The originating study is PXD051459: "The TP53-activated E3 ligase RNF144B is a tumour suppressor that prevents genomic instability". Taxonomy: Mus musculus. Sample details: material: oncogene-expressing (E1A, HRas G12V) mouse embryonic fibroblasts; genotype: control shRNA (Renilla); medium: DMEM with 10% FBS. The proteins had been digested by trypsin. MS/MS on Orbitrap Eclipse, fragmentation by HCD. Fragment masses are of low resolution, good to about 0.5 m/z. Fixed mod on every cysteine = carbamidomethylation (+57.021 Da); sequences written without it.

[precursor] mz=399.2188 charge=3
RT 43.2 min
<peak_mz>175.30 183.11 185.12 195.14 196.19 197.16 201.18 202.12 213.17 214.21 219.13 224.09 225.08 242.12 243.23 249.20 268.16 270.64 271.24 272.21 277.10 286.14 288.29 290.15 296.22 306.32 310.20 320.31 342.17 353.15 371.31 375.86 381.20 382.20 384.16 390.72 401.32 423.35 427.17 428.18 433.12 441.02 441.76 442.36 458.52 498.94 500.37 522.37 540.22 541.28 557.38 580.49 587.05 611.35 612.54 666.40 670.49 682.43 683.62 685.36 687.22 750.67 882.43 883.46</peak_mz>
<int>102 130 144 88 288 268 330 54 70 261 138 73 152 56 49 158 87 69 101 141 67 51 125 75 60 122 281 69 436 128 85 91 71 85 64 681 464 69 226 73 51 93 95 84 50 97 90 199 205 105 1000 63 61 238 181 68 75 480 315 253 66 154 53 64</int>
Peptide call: EAISLAALHDR, 99%
Monoisotopic mass: 1194.6357 Da; Intensity explained: 37%; Backbone bonds with an ion: 9 of 10; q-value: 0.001; Protein match: Phosphoribosylformylglycinamidine synthase (Pfas, Q5SUR0); Species: Mus musculus; Precursor neutral mass: 1194.635 Da; Cleavage: one end was not made by the enzyme
Fragment ions:
- y(1), 175.30
- b(2)-H2O, 183.11
- b(2), 201.18
- y(3)^2, 214.21
- y(4)^2, 270.64
- y(2)-H2O, 272.21
- a(3), 286.14
- y(2), 290.15
- b(3)-H2O, 296.22
- y(5)^2, 306.32
- y(6)^2, 342.17
- b(4), 401.32
- y(3), 427.17
- y(3) 13C, 428.18
- y(8)^2, 441.76
- y(4)-H2O, 522.37
- y(4), 540.22
- y(5), 611.35
- y(6), 682.43
- y(8), 882.43